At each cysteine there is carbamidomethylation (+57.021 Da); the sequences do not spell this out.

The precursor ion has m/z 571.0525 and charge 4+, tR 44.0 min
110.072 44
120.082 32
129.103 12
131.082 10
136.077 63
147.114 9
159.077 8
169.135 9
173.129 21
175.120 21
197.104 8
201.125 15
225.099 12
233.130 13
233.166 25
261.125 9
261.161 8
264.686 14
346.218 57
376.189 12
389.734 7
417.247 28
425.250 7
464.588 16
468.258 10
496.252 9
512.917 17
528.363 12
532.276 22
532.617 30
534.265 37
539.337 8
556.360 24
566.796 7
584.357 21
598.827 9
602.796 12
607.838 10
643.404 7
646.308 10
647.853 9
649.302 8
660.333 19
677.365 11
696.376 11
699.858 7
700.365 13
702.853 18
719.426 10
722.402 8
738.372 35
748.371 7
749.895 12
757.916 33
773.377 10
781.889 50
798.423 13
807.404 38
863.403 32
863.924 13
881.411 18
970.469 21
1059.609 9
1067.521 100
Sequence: KRISAYSALSHPYFQDLER
Confidence in the match: very high
Calculated monoisotopic mass: 2280.1651 Da
Mass error: +6.9 ppm
Share of listed intensity explained: 62%
Cleavages seen: 13 of 18
Protein's organism: Homo sapiens
Peaks accounted for: 175.120 (y1) | 417.247 (y3) | 532.276 (y4) | 660.333 (y5) | 807.404 (y6) | 970.469 (y7) | 1067.521 (y8) | 534.265 (y8++) | 602.796 (y9++) | 646.308 (y10++) | 702.853 (y11++) | 738.372 (y12++) | 781.889 (y13++) | 556.360 (b5) | 719.426 (b6) | 607.838 (b11++) | 773.377 (y13-NH3++) | 539.337 (b5-NH3) | 1059.609 (b10-H2O) | 647.853 (b12-NH3++) | 528.363 (a5) | 566.796 (parent-NH3++++) | 131.082 (int(SA-CO)) | 159.077 (int(SA)) | 173.129 (int(IS-CO)) | 197.104 (int(SH-CO)) | 201.125 (int(IS)) | 225.099 (int(SH)) | 233.130 (int(PY-CO)) | 261.125 (int(PY)) | 110.072 (H immonium) | 120.082 (F immonium) | 136.077 (Y immonium)

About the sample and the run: Species: Homo sapiens. Fragmented using HCD.